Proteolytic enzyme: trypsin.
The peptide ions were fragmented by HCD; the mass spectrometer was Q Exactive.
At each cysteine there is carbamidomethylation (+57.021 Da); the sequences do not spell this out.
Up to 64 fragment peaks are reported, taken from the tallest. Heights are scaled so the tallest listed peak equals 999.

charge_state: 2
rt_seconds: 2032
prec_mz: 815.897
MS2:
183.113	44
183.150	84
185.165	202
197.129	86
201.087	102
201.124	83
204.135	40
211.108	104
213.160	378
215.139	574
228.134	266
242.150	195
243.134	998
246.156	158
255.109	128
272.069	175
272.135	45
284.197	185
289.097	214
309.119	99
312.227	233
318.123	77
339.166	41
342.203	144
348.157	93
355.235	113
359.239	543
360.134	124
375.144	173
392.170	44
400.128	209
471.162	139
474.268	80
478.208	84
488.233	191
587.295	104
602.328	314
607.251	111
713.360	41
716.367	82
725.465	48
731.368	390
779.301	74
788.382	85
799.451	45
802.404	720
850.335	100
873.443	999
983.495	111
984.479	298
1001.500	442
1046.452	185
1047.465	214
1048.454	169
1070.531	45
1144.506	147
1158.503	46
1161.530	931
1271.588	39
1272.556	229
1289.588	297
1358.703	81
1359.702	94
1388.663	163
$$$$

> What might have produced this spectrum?
LEVQCQAAEQDIAR
ID confidence: 99%

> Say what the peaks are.
mz,ion
201.087,AE internal
215.139,a2
228.134,VQ internal
243.134,b2
246.156,y2
289.097,QC internal
342.203,b3
359.239,y3
360.134,CQA internal
474.268,y4
602.328,y5
713.360,y6-18
731.368,y6
802.404,y7
873.443,y8
983.495,y9-18
984.479,y9-17
1001.500,y9
1144.506,y10-17
1161.530,y10
1271.588,y11-18
1272.556,b11
1289.588,y11
1388.663,y12

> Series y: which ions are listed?
y2, y3, y4, y5, y6, y7, y8, y9, y10, y11 and y12.